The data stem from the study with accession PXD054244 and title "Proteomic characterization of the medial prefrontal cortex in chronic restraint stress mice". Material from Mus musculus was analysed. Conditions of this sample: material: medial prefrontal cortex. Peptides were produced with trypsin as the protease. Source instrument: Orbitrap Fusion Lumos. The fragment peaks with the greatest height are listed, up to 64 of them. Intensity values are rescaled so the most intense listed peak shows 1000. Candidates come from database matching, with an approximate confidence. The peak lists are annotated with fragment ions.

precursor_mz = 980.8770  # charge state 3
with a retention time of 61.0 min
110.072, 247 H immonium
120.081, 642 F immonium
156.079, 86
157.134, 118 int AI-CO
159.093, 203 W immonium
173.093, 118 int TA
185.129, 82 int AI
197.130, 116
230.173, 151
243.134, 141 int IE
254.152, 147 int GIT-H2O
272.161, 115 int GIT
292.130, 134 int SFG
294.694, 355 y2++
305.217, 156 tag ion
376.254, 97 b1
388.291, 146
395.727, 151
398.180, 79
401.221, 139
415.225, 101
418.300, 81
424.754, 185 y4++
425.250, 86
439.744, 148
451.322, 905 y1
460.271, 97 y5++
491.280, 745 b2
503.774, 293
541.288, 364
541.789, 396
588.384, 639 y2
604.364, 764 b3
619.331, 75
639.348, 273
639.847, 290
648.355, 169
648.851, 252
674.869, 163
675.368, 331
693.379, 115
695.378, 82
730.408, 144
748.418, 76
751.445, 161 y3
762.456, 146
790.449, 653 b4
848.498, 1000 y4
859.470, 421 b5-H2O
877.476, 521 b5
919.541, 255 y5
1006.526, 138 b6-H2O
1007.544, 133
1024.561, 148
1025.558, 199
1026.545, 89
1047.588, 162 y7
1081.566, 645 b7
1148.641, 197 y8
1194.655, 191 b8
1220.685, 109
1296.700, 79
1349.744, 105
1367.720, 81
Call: [TMTpro]-ADIWSFGITAIELATGAAPYHK[TMTpro]
Estimated confidence: 0.99
Runners-up: none close
Molecular formula: C125[13C]14H212N28[15N]4O37
Mass error: +1.7 ppm
Bond coverage: 14 of 21
Precursor neutral mass: 2939.609 Da
Stretches of unproven order: F6-G7, T9-A14, G16-A17